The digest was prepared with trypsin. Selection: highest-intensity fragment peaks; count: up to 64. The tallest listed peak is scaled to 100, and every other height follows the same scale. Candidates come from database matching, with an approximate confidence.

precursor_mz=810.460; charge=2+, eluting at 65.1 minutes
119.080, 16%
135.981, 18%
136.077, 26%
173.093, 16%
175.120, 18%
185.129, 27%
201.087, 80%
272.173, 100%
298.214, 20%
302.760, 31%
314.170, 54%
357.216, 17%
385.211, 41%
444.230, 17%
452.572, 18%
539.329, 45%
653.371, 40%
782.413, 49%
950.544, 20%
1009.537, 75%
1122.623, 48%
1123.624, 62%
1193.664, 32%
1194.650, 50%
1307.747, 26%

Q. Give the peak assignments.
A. {"y1 +R": 175.120, "y2 +P": 272.173, "y5 +PGI": 539.329, "y6 +N": 653.371, "y7 +E": 782.413, "y9 +NI": 1009.537, "y10 +L": 1122.623, "y11 +A": 1193.664, "b2 +EA": 201.087, "b3 +I": 314.170, "a2": 173.093, "int AI": 185.129, "int AIL": 298.214, "y10 13C": 1123.624}

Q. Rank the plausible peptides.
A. EAILALNIENPGIPR, probability 99%